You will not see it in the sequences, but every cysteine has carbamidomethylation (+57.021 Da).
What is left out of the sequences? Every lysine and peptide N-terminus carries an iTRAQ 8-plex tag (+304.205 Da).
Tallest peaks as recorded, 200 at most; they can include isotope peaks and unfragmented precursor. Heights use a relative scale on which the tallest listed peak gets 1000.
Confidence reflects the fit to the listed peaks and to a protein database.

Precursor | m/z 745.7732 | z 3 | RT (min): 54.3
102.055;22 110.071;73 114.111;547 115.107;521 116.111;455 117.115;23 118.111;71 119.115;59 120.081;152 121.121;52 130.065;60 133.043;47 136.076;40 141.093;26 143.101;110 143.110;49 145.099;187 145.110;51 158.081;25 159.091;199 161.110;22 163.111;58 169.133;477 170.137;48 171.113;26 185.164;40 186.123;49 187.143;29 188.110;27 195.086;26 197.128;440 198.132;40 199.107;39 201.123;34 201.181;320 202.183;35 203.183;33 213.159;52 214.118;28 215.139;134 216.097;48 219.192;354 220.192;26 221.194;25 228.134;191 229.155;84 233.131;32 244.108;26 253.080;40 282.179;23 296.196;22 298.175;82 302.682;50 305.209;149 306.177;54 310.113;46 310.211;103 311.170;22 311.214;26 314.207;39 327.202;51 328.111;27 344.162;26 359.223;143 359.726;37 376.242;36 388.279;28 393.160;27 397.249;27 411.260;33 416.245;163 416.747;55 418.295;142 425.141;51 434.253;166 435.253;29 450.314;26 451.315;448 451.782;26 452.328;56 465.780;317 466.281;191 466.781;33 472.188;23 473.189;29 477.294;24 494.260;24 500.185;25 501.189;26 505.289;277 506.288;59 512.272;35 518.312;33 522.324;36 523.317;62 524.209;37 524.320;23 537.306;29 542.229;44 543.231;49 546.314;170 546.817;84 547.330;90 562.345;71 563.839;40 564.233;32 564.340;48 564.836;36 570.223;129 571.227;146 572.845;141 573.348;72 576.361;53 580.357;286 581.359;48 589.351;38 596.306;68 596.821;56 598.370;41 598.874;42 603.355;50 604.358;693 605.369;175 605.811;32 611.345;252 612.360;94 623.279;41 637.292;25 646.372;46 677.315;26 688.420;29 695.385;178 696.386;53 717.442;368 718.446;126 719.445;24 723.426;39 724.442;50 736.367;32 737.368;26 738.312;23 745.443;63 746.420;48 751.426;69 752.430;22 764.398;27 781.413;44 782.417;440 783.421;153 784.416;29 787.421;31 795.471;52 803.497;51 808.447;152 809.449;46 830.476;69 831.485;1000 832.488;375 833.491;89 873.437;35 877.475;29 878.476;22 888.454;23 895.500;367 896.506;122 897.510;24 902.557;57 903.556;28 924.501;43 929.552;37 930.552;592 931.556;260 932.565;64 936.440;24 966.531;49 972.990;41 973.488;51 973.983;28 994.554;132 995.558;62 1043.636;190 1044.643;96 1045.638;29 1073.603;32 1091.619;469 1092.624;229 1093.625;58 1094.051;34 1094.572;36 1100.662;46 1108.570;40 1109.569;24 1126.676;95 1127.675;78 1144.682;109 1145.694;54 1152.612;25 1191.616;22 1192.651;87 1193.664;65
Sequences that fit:
1) EAVLNVLTPVLSDEK (confidence 0.99)
Modified residues: only the fixed ones
Calculated monoisotopic mass: 2234.2983 Da
Precursor error: -0.2 ppm
Matched intensity: 61%
Cleavages seen: 13 of 14
Protein: 26S proteasome non-ATPase regulatory subunit 2 (C7M84_001761, A0A3R7N7T1)
Position in protein: 480-494
Peak labels: 102.06 = E immonium; 114.11 = tag reporter; 115.11 = tag reporter; 116.11 = tag reporter; 117.12 = tag reporter; 118.11 = tag reporter; 119.12 = tag reporter; 121.12 = tag reporter; 169.13 = internal PV-CO; 170.14 = internal PV-CO 13C; 171.11 = internal AV; 185.16 = internal VL-CO; 186.12 = internal NV-CO; 187.14 = internal LT-CO; 197.13 = internal PV; 198.13 = internal PV 13C; 199.11 = internal TP; 201.12 = internal LS; 213.16 = internal VL; 214.12 = internal NV; 215.14 = internal LT; 228.13 = internal LN; 296.20 = internal VLT-H2O; 298.18 = internal TPV; 305.21 = whole tag; 310.21 = internal PVL; 311.21 = internal PVL 13C; 314.21 = internal VLT; 327.20 = internal VLN; 411.26 = internal VLTP; 434.25 = b1+; 435.25 = b1+ 13C; 451.32 = y1+; 477.29 = a2+; 505.29 = b2+; 506.29 = b2+ 13C; 512.27 = internal PVLSD; 537.31 = y7-H2O++; 546.31 = y7++; 546.82 = y7++ 13C; 562.35 = y2-H2O+; 576.36 = a3+; 580.36 = y2+; 581.36 = y2+ 13C; 604.36 = b3+; 695.39 = y3+; 696.39 = y3+ 13C; 717.44 = b4+; 718.45 = b4+ 13C; 719.45 = b4+ 13C2; 751.43 = y11-NH3++; 764.40 = y4-H2O+; 782.42 = y4+; 783.42 = y4+ 13C; 831.49 = b5+; 832.49 = b5+ 13C; 833.49 = b5+ 13C2; 895.50 = y5+; 896.51 = y5+ 13C; 897.51 = y5+ 13C2; 902.56 = a6+; 903.56 = a6+ 13C; 930.55 = b6+; 931.56 = b6+ 13C; 932.57 = b6+ 13C2; 1043.64 = b7+; 1044.64 = b7+ 13C; 1045.64 = b7+ 13C2; 1073.60 = y7-H2O+; 1091.62 = y7+; 1092.62 = y7+ 13C; 1093.63 = y7+ 13C2; 1126.68 = b8-H2O+; 1127.68 = b8-H2O+ 13C; 1144.68 = b8+; 1145.69 = b8+ 13C
Probably mixed in: LEGFGWNTLVVDGHDIEAICK (4+), giving 611.35 = y2+; 795.47 = y4+; 808.45 = b5+; 1108.57 = b7+; 1152.61 = y7+

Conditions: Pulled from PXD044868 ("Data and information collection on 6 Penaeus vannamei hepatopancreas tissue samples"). This one is from Penaeus vannamei. Experimental condition: material: hepatopancreas; treatment: white spot syndrome virus infection; time: 12 h post infection. The enzyme used for digestion was trypsin. Instrument = Q Exactive HF.